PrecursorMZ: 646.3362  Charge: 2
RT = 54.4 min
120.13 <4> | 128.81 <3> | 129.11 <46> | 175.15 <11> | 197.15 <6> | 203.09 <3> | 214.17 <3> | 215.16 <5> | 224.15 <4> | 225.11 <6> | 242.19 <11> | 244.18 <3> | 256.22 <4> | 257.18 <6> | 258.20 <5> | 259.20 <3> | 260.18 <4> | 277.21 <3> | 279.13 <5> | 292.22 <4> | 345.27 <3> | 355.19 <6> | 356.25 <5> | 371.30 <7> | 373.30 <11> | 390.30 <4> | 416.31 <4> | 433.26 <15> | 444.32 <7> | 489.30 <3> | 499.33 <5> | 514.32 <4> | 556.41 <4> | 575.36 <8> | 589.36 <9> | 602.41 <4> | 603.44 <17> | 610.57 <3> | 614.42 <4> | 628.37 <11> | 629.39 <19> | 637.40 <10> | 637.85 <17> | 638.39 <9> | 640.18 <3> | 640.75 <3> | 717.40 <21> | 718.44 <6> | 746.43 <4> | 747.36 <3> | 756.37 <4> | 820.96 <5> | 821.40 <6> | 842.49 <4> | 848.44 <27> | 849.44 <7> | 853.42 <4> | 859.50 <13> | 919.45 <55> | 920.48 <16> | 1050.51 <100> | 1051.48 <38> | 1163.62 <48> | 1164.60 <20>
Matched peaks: 214.17 a2; 224.15 b2-H2O; 225.11 b2-NH3; 242.19 b2; 279.13 y2; 345.27 a3; 355.19 b3-H2O; 373.30 b3; 416.31 a4; 433.26 y4; 444.32 b4; 575.36 b5; 589.36 y5; 637.40 prec-H2O²⁺; 717.40 y6; 718.44 y6 M+1; 842.49 b7-NH3; 848.44 y7; 849.44 y7 M+1; 859.50 b7; 919.45 y8; 920.48 y8 M+1; 1050.51 y9; 1051.48 y9 M+1; 1163.62 y10; 1164.60 y10 M+1
Likeliest peptide: KLMAMQRPGPY (0.99)
Modifications: none
Calculated monoisotopic mass: 1290.6577 Da
Intensity explained: 64%
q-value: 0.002
Termini: one end was not made by the enzyme

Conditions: This one is from Homo sapiens. The proteins underwent trypsin digestion. Run on Orbitrap Fusion Lumos, fragmented with HCD. Expect fragment mass errors of up to 0.5 m/z.